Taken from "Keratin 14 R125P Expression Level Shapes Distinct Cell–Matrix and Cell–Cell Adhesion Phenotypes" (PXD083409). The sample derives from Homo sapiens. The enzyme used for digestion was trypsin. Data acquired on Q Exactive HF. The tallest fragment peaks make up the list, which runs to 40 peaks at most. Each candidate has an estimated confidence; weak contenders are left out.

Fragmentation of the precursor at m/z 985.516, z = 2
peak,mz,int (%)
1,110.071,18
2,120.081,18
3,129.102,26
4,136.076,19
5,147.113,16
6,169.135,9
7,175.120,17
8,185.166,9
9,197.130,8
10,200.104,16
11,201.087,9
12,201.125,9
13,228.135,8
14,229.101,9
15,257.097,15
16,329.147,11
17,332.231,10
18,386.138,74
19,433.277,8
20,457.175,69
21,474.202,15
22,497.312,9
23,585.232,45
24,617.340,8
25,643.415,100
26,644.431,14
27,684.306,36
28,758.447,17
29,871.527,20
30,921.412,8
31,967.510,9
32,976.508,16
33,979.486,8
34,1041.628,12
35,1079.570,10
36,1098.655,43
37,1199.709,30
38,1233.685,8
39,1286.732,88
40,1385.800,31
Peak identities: 129.102 y1-H2O, 147.113 y1, 200.104 internal AQ, 201.087 internal EA, 228.135 internal QV, 229.101 a2, 257.097 b2, 329.147 internal EAQ, 332.231 y3, 386.138 b3, 433.277 y4, 457.175 b4, 497.312 internal PLTGK, 585.232 b5, 643.415 y6, 684.306 b6, 758.447 y7, 871.527 y8, 976.508 p-H2O++, 1041.628 y10, 1098.655 y11, 1199.709 y12, 1286.732 y13, 1385.800 y14
Peptide candidates:
1. C[+39.9949]LEAQVSTGGIIDPLTGKK - medium, 75%